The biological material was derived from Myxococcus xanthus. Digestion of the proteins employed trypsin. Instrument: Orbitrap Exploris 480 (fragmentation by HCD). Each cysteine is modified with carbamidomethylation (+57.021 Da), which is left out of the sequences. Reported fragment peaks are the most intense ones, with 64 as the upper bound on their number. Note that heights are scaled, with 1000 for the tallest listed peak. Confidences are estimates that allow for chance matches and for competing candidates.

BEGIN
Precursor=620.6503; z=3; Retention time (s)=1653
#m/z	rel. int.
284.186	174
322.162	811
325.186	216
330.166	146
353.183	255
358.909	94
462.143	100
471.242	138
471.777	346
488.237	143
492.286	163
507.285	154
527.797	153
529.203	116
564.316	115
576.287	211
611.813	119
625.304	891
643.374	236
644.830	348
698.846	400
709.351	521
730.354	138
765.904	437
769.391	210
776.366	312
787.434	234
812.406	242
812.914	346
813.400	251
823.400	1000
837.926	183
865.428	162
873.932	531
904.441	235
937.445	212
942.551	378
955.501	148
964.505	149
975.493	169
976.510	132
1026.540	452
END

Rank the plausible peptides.
LTDLEAELAKEAQDASR - very strong, 99%

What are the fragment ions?
330.166: b(3)+ | 488.237: y(9)++ | 644.830: y(12)++ | 709.351: y(13)++ | 765.904: y(14)++ | 776.366: y(7)+ | 823.400: y(15)++ | 865.428: y(16)-NH3++ | 873.932: y(16)++ | 904.441: y(8)+ | 975.493: y(9)+